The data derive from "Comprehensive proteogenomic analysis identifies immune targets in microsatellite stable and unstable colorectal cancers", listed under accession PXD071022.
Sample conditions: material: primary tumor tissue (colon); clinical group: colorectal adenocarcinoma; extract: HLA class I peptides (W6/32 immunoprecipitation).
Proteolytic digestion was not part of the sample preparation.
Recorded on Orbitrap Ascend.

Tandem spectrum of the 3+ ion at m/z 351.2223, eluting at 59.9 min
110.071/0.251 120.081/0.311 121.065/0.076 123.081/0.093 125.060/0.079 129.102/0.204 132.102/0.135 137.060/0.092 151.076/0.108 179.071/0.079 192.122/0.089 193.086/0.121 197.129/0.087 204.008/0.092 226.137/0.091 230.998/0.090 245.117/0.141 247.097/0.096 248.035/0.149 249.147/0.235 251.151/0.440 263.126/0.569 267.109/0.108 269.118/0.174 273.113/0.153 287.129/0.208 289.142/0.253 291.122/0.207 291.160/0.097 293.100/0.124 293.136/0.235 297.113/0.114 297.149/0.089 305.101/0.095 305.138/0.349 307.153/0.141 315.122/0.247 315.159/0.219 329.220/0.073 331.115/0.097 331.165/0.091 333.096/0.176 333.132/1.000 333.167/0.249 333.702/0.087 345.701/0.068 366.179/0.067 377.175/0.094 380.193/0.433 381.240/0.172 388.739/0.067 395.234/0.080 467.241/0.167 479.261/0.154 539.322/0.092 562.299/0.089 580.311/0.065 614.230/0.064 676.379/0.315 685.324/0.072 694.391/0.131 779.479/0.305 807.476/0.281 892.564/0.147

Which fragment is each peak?
mz,ion
132.102,y1 +L
251.151,b2 +IH
380.193,b3 +E
479.261,b4 +V
580.311,b5 +T
807.476,b7 +KV
562.299,b5-H2O
345.701,b6-H2O++
395.234,b7-H2O++
779.479,a7
110.071,immonium H

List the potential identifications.
IHEVTKVLL
P(correct): 95%